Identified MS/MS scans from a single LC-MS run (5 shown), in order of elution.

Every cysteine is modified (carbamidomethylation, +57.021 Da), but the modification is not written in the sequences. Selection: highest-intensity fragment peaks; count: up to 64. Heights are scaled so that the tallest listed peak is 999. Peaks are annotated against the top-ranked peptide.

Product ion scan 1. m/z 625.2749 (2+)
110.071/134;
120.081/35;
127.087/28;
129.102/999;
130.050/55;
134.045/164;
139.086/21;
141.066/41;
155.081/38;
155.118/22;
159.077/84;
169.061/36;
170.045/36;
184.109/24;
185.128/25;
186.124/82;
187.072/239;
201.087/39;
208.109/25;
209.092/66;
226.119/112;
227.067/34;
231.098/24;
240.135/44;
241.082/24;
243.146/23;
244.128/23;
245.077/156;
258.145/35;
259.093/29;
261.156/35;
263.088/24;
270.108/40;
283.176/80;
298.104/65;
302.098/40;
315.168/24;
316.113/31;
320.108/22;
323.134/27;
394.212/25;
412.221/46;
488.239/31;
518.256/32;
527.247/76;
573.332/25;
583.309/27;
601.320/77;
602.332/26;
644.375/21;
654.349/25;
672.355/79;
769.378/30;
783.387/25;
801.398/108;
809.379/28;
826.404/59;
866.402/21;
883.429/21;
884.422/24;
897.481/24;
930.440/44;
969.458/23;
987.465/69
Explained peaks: y1 +D = 134.045, y2 +E = 263.088, y3 +G = 320.108, b2 +KE = 258.145, b4 +TE = 488.239, b5 +L = 601.320, b6 +A = 672.355, b7 +E = 801.398, b8 +E = 930.440, b9 +G = 987.465, y2-H2O = 245.077, y3-H2O = 302.098, b2-H2O = 240.135, b5-H2O = 583.309, b6-H2O = 654.349, b7-H2O = 783.387, b9-H2O = 969.458, int(EEG-H2O) = 298.104, int(EEG) = 316.113
Rank 1: KETELAEEGED
Confidence in the match: confident
Error: -0.4 ppm | Source protein: Band 4.1-like protein 2 (EPB41L2, O43491)

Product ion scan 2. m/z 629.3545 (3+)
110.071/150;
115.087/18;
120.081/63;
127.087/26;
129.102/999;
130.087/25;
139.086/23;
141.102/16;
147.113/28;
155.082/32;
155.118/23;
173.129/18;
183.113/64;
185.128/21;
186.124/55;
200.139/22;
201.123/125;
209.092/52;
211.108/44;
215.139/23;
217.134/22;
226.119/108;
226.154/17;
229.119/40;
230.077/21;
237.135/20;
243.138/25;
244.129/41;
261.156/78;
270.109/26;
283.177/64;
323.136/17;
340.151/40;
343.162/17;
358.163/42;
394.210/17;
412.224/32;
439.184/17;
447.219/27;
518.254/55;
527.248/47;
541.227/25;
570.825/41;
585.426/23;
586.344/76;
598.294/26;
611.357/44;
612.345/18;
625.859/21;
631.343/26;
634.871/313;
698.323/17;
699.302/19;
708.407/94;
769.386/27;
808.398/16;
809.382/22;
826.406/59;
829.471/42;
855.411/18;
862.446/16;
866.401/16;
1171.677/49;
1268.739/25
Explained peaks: y1 +K = 147.113, y10 = 1171.677, y10 2+ = 586.344, y11 +P = 1268.739, y11 2+ = 634.871, y12 2+ +F = 708.407, y14 2+ +EI = 829.471, b2 +EV = 229.119, b3 +E = 358.163, y1-H2O = 129.102, y1-NH3 = 130.087, b2-H2O = 211.108, b3-H2O = 340.151, a2 = 201.123, int(PPED) = 439.184, immonium F = 120.081
Rank 1: EVEIFPPEDKKAIRSK
Confidence in the match: probable
Error: +5.7 ppm | Source protein: NADH dehydrogenase [ubiquinone] 1 alpha subcomplex assembly factor 4 (NDUFAF4, Q9P032)

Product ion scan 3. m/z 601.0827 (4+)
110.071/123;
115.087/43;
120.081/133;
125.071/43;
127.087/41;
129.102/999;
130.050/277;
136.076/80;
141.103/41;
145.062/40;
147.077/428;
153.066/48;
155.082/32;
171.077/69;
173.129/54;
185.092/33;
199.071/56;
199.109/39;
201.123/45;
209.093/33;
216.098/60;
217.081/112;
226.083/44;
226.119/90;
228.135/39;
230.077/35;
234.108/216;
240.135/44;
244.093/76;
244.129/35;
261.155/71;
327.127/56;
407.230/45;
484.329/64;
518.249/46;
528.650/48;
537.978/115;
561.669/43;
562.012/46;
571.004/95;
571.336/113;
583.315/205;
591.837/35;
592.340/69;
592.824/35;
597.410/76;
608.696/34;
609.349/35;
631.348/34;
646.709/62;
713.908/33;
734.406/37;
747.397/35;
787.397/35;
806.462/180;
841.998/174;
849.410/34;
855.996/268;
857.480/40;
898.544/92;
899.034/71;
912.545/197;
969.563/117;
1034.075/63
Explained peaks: y1 +Q = 147.077, y2 +S = 234.108, b4 = 484.329, b5 +I = 597.410, b14 2+ = 806.462, b14 3+ = 537.978, b15 2+ +V = 855.996, b15 3+ = 571.004, b16 2+ +I = 912.545, b16 3+ = 608.696, b17 2+ +N = 969.563, b17 3+ = 646.709, b18 2+ +E = 1034.075, y1-NH3 = 130.050, y2-H2O = 216.098, y2-NH3 = 217.081, b15 3+ isotope = 571.336
Rank 1: RTLLIKTVETRDGQVINETSQ
Confidence in the match: probable
Error: +1.8 ppm | Source protein: Vimentin (VIM, P08670)

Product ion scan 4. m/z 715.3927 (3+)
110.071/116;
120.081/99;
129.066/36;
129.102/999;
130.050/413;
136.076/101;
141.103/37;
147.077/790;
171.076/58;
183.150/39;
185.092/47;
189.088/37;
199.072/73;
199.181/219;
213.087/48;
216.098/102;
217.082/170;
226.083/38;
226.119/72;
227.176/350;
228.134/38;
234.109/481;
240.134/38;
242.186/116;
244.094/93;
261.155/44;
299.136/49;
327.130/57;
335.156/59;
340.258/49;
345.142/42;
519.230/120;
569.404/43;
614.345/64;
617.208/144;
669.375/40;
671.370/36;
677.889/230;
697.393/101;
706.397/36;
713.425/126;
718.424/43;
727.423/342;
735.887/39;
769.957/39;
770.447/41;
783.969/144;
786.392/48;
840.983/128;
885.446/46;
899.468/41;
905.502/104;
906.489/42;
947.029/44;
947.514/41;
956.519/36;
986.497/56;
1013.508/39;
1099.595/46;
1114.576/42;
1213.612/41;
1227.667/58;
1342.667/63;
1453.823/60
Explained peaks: y1 +Q = 147.077, y2 +S = 234.109, y3 +T = 335.156, b2 +LL = 227.176, b3 +I = 340.258, b5 +KT = 569.404, b12 2+ = 677.889, b13 +V = 1453.823, b13 2+ = 727.423, b14 2+ +I = 783.969, b15 2+ +N = 840.983, b16 2+ +E = 905.502, y1-H2O = 129.066, y1-NH3 = 130.050, y2-H2O = 216.098, y2-NH3 = 217.082, b12-NH3 2+ = 669.375, b13-H2O 2+ = 718.424, b17-H2O 2+ = 947.029, b17-NH3 2+ = 947.514, a2 = 199.181, int(TS-H2O) = 171.076, int(TS) = 189.088, int(NE-H2O) = 226.083, int(QV) = 228.134, int(IK) = 242.186, int(NE) = 244.094, int(NET-H2O) = 327.130, int(NET) = 345.142
Rank 1: LLIKTVETRDGQVINETSQ
Confidence in the match: confident
Error: +3.6 ppm | Source protein: Vimentin (VIM, P08670)

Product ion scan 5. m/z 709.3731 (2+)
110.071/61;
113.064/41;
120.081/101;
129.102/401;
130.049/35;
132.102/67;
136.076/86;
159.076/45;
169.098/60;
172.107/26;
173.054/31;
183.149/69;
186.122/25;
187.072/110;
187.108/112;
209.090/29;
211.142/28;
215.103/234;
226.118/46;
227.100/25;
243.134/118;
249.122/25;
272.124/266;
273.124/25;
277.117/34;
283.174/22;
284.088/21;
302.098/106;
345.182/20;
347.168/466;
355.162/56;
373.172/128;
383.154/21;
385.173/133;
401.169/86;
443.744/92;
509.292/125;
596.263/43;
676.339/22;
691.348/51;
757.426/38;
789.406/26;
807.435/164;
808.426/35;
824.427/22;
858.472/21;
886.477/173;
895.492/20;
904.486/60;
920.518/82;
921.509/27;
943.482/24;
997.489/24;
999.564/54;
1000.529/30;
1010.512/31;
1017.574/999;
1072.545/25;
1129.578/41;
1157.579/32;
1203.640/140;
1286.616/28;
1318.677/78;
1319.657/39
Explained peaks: y1 +L = 132.102, y7 = 807.435, y8 +L = 920.518, y9 +P = 1017.574, y9 2+ = 509.292, y11 +GE = 1203.640, y12 +D = 1318.677, b2 +VD = 215.103, b3 +G = 272.124, b4 +E = 401.169, b8 = 824.427, b11 +VSF = 1157.579, y2-H2O = 243.134, y9-H2O = 999.564, y10-NH3 = 1129.578, b4-H2O = 383.154, a2 = 187.108, a4 = 373.172, int(GE-CO) = 159.076, int(DG) = 173.054, int(PL-CO) = 183.149, int(GE) = 187.072, int(PL) = 211.142, int(FE-CO) = 249.122, int(FE) = 277.117, int(DGE-H2O) = 284.088, int(DGE) = 302.098, immonium F = 120.081
Rank 1: VDGEPLGRVSFEL
Confidence in the match: confident
Error: +4.8 ppm | Source protein: Peptidyl-prolyl cis-trans isomerase A (PPIA, P62937)

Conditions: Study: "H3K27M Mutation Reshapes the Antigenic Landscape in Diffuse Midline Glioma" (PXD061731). Species of origin: Homo sapiens. The study asks how the H3K27M histone mutation shapes HLA class I peptide presentation in paediatric diffuse midline glioma. Patient-derived H3K27M-mutant cell lines and isogenic lines with the mutant allele knocked out were profiled by immunopeptidomics, basal and after IFN-gamma stimulation. This subset holds the untreated BT245 parental and knockout samples, each as two acetonitrile fraction pools. Sample details: strain: BT245; material: cells; genotype: H3K27M knockout (mutant H3F3A allele disrupted); health: diffuse midline glioma, H3K27-altered; treatment: untreated; medium: tumour stem medium; extract: HLA class I immunoprecipitation (W6/32). The peptides were measured without protease digestion. Instrument = Orbitrap Exploris 480; fragmentation = HCD.